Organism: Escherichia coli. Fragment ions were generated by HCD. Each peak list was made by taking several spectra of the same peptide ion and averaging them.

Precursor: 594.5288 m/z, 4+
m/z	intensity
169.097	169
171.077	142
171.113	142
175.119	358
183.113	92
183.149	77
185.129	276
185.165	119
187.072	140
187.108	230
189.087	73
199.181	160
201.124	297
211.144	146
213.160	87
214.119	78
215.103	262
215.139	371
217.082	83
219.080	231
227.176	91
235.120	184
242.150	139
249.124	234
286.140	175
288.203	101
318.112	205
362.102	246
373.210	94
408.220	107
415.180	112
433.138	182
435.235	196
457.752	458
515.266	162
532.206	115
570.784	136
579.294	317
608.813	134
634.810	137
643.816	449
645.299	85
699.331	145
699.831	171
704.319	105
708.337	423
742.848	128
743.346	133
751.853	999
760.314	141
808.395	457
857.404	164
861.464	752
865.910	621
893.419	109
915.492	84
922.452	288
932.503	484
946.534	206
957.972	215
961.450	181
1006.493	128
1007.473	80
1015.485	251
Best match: VDMDALDLSEEQDVSHRPYR 99%
PTMs: none | Chemical formula: C99H155N29O37S | Explained intensity: 62% | Protein: p-aminobenzoyl-glutamate hydrolase subunit A (abgA, P77357) | Protein positions: 115-134 | Organism: Escherichia coli | Residues whose order the peaks leave open: V1-D2, S15-R17, P18-Y19
Identified fragments:
175.119: y1
183.113: internal LS-H2O
185.129: internal AL
187.072: internal DA
187.108: a2
189.087: internal SE-CO
201.124: internal LS
215.103: b2
217.082: internal SE
318.112: internal MDA
362.102: internal DMD
408.220: y6^2
415.180: internal DALD
433.138: internal DMDA
435.235: y3
457.752: y7^2
515.266: y8^2
532.206: b5
570.784: y9-NH3^2
579.294: y9^2
634.810: y10-H2O^2
643.816: y10^2
699.331: y11-H2O^2
699.831: y11-NH3^2
708.337: y11^2
742.848: y12-H2O^2
743.346: y12-NH3^2
751.853: y12^2
760.314: b7
808.395: y13^2
865.910: y14^2
922.452: y15^2
957.972: y16^2
1015.485: y17^2